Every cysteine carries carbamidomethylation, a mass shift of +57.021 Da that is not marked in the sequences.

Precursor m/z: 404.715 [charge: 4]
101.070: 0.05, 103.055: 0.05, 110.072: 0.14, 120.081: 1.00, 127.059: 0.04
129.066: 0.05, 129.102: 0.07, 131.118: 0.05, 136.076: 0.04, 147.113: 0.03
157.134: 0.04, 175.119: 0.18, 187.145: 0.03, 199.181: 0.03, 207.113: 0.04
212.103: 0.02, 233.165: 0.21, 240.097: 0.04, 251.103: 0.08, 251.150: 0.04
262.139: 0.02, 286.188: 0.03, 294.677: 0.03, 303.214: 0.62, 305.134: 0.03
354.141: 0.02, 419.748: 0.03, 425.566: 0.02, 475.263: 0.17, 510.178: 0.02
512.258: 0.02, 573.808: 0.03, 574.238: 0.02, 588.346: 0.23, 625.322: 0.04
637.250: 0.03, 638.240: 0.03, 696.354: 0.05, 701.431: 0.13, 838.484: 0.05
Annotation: 175.119 (y1 +R); 303.214 (y2 +K); 475.263 (y4 +GD); 588.346 (y5 +L); 294.677 (y5++); 701.431 (y6 +L); 838.484 (y7 +H); 419.748 (y7++); 286.188 (y2-NH3); 233.165 (a2); 251.150 (int(HL)); 101.070 (imm. Q); 110.072 (imm. H); 120.081 (imm. F)
Peptide candidates:
* FLQQNM[+15.9949]HLLGDKR [near certain]
Share of listed intensity explained: 75% | Bond coverage: 6 of 12 | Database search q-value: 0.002 | Protein: CBS domain containing protein (ACA1_382260, L8GVX6) | Location: 218-230 | Residues the ladder does not order: F1-M6, G10-D11

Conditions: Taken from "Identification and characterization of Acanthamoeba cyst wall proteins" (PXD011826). The sample was taken from Acanthamoeba castellanii str. Neff. The sample: strain: Neff; material: purified mature cyst walls. Enzymatic digestion was performed using trypsin.